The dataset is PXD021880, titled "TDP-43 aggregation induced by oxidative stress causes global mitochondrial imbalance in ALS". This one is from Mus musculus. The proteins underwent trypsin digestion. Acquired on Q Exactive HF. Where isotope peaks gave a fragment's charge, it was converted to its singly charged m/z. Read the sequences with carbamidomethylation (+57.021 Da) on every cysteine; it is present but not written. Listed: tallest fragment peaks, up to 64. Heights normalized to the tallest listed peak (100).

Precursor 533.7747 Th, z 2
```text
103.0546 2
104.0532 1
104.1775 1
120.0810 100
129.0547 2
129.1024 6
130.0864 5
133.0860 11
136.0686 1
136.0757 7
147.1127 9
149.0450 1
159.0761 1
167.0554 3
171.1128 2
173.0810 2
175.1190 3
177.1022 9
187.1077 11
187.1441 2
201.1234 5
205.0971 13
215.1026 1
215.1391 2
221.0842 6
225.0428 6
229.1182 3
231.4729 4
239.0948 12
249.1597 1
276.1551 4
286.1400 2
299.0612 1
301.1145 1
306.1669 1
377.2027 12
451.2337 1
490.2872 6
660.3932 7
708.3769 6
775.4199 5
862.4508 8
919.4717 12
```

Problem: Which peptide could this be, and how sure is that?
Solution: FGSDGLITEK
Assignment confidence: 99%

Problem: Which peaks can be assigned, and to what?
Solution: F immonium at 120.0810, y1-H2O at 129.1024, y1-NH3 at 130.0864, y1 at 147.1127, GL internal at 171.1128, a2 at 177.1022, IT-CO internal at 187.1441, b2 at 205.0971, IT internal at 215.1391, y2 at 276.1551, DGL internal at 286.1400, y3 at 377.2027, y9-H2O++ at 451.2337, y4 at 490.2872, y6 at 660.3932, y7 at 775.4199, y8 at 862.4508, y9 at 919.4717

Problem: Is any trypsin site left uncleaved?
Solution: Count: 0.

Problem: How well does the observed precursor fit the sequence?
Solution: Using the theoretical m/z of 533.7744, one obtains an error of +0.6 ppm.

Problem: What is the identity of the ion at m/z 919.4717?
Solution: The peak at m/z 919.4717 is the ion y9, which here means the last 9 residues (GSDGLITEK), charge 1+.